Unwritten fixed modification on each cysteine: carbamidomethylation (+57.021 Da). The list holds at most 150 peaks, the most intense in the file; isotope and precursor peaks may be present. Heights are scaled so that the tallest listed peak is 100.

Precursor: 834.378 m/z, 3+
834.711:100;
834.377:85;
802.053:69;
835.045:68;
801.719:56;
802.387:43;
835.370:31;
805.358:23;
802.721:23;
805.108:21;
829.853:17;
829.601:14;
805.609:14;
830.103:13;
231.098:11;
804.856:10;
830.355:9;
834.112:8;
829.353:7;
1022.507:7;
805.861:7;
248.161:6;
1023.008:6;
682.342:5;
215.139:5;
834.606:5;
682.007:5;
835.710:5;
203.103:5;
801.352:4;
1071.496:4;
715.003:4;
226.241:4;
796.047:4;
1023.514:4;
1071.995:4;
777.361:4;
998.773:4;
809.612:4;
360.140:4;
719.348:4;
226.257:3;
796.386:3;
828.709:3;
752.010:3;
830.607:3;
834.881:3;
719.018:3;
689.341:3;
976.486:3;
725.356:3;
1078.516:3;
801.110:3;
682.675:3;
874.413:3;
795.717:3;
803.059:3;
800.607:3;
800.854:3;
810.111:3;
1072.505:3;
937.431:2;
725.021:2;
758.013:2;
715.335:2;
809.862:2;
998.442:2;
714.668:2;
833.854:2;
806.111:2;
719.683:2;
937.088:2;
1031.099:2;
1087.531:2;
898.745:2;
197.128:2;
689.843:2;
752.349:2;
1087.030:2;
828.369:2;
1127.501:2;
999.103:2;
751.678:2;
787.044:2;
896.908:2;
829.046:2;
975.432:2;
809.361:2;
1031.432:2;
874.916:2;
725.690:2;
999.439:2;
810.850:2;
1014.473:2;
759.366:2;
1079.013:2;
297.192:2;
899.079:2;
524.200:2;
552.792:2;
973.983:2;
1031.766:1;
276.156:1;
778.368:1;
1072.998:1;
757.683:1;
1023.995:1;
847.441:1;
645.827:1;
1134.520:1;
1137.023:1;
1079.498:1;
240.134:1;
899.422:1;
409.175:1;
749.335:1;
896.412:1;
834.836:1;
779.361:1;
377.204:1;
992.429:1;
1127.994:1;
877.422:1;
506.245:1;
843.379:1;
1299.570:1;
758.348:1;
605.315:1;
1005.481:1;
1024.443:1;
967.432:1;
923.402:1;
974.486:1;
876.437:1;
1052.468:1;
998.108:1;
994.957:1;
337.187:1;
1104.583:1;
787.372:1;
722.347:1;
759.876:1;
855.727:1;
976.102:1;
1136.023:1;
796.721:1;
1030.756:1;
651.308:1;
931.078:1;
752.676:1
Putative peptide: TEEPAKTEGT[Phospho]SGEKEEIVEETK
Estimated confidence: moderate
Runners-up: TEEPAKTEGTS[Phospho]GEKEEIVEETK - very low
The site of the modification is ambiguous.
Observed mass: 2500.112 Da
What each peak is for the leading candidate: 834.711: precursor+++ isotope; 834.377: precursor+++; 802.053: precursor-H3PO4+++ isotope; 835.045: precursor+++ 2nd isotope; 801.719: precursor-H3PO4+++; 802.387: precursor-H3PO4+++ 2nd isotope; 802.721: precursor-H3PO4+++ 3rd isotope; 231.098: b2+; 1022.507: y19-H3PO4++; 248.161: y2+; 1023.008: y19-H3PO4++ isotope; 203.103: a2+; 1071.496: y19++; 715.003: y19+++ isotope; 1023.514: y19-H3PO4++ 2nd isotope; 1071.995: y19++ isotope; 360.140: b3+; 828.709: precursor-NH3+++; 689.341: y12++; 976.486: y8+; 874.413: y16-H3PO4++; 1072.505: y19++ 2nd isotope; 758.013: y20+++ isotope; 715.335: y19+++ 2nd isotope; 998.442: b18++; 714.668: y19+++; 1087.531: y20-H3PO4++ isotope; 689.843: y12++ isotope; 1087.030: y20-H3PO4++; 828.369: precursor-H2O+++; 829.046: precursor-NH3+++ isotope; 874.916: y16-H3PO4++ isotope; 759.366: y14-H3PO4++; 297.192: internal PAK; 552.792: y9++; 973.983: y18-H3PO4++; 1072.998: y19++ 3rd isotope; 757.683: y20+++; 847.441: y7+; 645.827: y11++; 377.204: y3+; 506.245: y4+; 843.379: b16-H3PO4++; 1299.570: b13-H3PO4+; 758.348: y20+++ 2nd isotope; 605.315: y5+; 923.402: y16++; 974.486: y18-H3PO4++ isotope; 1104.583: y9+; 1136.023: y20++

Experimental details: Sample species: Arabidopsis thaliana. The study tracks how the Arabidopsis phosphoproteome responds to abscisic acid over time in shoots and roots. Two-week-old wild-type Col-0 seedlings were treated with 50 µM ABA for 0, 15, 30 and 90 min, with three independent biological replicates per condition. The sample: strain: Col-0; genotype: wild type; material: root; treatment: abscisic acid (ABA); dose: 50 µM; time: 0 min; extract: phosphopeptide enrichment (HAMMOC). For digestion, trypsin was used. Fragmentation was carried out by HCD, with Q Exactive as the instrument.